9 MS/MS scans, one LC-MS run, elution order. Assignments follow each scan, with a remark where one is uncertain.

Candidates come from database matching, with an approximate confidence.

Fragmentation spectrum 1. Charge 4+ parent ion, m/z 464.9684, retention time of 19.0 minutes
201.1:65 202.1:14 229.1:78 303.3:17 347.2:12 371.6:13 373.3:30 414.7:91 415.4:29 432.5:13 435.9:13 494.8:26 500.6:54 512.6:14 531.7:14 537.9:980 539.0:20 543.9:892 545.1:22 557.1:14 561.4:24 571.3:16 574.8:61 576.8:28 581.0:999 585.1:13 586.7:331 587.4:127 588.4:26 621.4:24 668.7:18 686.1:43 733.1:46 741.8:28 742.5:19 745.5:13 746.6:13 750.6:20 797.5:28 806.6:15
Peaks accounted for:
a2 201.1
b2 229.1
y10 3+ 414.7
y13 3+ 543.9
y14 3+ 586.7
y10 2+ 621.4
y11 2+ 686.1
y12 2+ 750.6
Best match: VEEEEERCQHLQAEK
Reliability: probable, 90%
Other contenders: nothing close
Protein's organism: Homo sapiens

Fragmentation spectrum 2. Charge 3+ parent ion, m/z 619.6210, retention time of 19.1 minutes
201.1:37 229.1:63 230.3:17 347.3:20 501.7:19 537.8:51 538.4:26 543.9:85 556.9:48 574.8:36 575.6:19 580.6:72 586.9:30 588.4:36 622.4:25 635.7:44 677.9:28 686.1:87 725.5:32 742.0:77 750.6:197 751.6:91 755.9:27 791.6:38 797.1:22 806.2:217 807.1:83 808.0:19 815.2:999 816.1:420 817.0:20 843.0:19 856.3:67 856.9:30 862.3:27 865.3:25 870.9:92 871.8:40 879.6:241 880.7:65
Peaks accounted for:
a2 201.1
b2 229.1
y3 347.3
y13 3+ 543.9
y9 2+ 556.9
y5 588.4
y11 2+ 686.1
y6 725.5
y12 2+ 750.6
b12 2+ 755.9
b13 2+ 791.6
y13-H2O 2+ or y13-NH3 2+ 806.2
y13 2+ 815.2
y14 2+ 879.6
Best match: VEEEEERCQHLQAEK
Reliability: probable, 90%
Other contenders: nothing close
Protein's organism: Homo sapiens

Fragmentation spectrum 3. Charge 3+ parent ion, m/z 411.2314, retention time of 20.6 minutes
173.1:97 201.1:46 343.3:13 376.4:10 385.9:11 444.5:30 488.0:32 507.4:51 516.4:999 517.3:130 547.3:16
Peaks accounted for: none
Best match: unidentified

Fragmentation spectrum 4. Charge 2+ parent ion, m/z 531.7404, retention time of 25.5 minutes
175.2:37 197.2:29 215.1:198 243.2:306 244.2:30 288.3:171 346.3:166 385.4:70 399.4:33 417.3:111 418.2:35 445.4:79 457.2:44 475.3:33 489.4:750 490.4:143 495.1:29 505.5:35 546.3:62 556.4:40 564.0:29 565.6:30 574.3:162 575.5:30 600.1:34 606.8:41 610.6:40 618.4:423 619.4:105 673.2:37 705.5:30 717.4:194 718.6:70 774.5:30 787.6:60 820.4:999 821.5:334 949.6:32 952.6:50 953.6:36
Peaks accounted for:
y1 175.2
a2 215.1
b2 243.2
b3 346.3
a4 417.3
b4 445.4
y8 2+ 475.3
y4 489.4
y4 isotope 490.4
a5 546.3
b5-H2O 556.4
b5 574.3
b5 isotope 575.5
y5 618.4
y5 isotope 619.4
y6 717.4
y6 isotope 718.6
y7 820.4
y7 isotope 821.5
y8 949.6
Best match: LECVEPNCR
Reliability: probable, 90%
Other contenders: nothing close

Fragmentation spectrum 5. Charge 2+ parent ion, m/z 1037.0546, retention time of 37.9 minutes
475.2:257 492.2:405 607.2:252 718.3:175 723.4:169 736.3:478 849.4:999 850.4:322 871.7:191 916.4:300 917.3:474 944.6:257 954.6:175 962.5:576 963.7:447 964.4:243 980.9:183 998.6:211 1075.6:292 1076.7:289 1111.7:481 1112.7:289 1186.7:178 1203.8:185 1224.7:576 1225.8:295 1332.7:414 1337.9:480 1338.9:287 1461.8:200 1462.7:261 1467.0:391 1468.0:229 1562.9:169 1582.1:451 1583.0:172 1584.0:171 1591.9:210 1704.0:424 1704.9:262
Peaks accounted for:
y4-NH3 475.2
y4 492.2
y5 607.2
y6-H2O 718.3
b6-H2O 723.4
y6 736.3
y7 849.4
y7 isotope 850.4
y15 2+ 916.4
y8-H2O 944.6
y8 962.5
y8 isotope 963.7
y16 2+ 980.9
b8 998.6
y9 1075.6
b9 1111.7
b9 isotope 1112.7
y10-NH3 1186.7
y10 1203.8
b10 1224.7
b10 isotope 1225.8
y11 1332.7
b11 1337.9
b11 isotope 1338.9
y12 1461.8
b12 1467.0
b12 isotope 1468.0
b13 1582.1
b13 isotope 1583.0
y14 1704.0
y14 isotope 1704.9
Best match: LKKLEEEQIILEDQNCK
Reliability: probable, 90%
Other contenders: nothing close
Protein's organism: Homo sapiens

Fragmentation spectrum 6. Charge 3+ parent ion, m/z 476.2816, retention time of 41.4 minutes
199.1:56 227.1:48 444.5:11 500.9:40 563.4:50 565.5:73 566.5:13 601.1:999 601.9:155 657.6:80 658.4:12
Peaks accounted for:
a2 199.1
b2 227.1
y8 2+ 500.9
y10 2+ 601.1
y11 2+ 657.6
Best match: LLSLQGEQARRR
Reliability: probable, 90%
Other contenders: nothing close
Mods: none
Protein's organism: Homo sapiens

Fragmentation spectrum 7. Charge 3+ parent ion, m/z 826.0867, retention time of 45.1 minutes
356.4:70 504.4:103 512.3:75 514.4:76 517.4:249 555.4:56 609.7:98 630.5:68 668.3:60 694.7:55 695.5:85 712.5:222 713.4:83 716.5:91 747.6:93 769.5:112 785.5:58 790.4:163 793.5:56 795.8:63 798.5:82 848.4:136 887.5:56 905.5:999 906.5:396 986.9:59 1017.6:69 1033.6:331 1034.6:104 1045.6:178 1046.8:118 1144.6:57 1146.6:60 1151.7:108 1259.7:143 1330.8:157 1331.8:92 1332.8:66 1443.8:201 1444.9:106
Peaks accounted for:
a3 356.4
y4 504.4
b4 512.3
y9 2+ 517.4
y15 3+ 555.4
y11 2+ 609.7
b11 2+ 630.5
b6-NH3 695.5
b6 712.5
b6 isotope 713.4
y13 2+ 716.5
y6 747.6
a7 785.5
y7 848.4
y8-H2O 887.5
y8 905.5
y8 isotope 906.5
b18 2+ 986.9
a9 1017.6
y9 1033.6
y9 isotope 1034.6
b9 1045.6
b10 1144.6
y10 1146.6
b21 2+ or y21-H2O 2+ 1151.7
b11 1259.7
b12 1330.8
b12 isotope 1331.8
b13 1443.8
b13 isotope 1444.9
Best match: RQVQSLTCEVDALKGTNESLER
Reliability: probable, 90%
Other contenders: nothing close
Protein's organism: Homo sapiens

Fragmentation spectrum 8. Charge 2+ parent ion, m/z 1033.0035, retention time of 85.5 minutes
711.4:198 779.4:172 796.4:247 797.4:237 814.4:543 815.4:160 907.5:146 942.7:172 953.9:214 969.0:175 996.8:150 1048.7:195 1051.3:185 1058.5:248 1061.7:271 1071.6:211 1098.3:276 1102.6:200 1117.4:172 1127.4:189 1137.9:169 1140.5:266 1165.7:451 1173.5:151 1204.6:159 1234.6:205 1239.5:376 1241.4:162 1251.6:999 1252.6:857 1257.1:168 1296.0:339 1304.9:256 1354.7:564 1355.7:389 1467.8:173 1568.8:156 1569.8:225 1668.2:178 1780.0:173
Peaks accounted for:
b7 711.4
b8-H2O or y8-H2O 796.4
y8 or b8 814.4
b12-NH3 or y12-NH3 1234.6
y12 1251.6
y12 isotope 1252.6
y13 1354.7
y13 isotope 1355.7
y14 1467.8
y15 1568.8
Best match: NTAPLTLCPLNIGSQGSTDY
Reliability: probable, 90%
Other contenders: nothing close
Protein's organism: Homo sapiens

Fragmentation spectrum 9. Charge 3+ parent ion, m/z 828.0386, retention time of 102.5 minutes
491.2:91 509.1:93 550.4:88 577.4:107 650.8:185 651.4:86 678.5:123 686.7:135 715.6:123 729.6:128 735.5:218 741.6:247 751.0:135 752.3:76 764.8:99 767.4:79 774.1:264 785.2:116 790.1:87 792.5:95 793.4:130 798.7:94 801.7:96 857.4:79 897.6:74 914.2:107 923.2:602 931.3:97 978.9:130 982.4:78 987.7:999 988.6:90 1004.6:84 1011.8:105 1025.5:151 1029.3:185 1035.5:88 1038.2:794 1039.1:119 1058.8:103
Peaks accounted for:
b4-H2O 491.2
b4 509.1
y4 550.4
y9 2+ or y14 3+ 577.4
y10 2+ 650.8
y5 678.5
y11 2+ 715.6
b12 2+ 729.6
y12 2+ 751.0
y13 2+ 801.7
y15 2+ 923.2
b8 982.4
y16 2+ 987.7
y8 1025.5
y17 2+ 1038.2
Best match: [+42.0106]-CDFTEDQTAEFKEAFQLFDR
Reliability: probable, 90%
Other contenders: nothing close
Protein's organism: Homo sapiens

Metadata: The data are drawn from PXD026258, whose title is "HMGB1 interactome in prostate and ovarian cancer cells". The sample material stems from Homo sapiens. Conditions of this sample: material: cancer cells. Proteins were subjected to digestion with trypsin. MS2 spectra: CID, acquired on LTQ Orbitrap Velos. Fragment masses are of low resolution, good to about 0.5 m/z.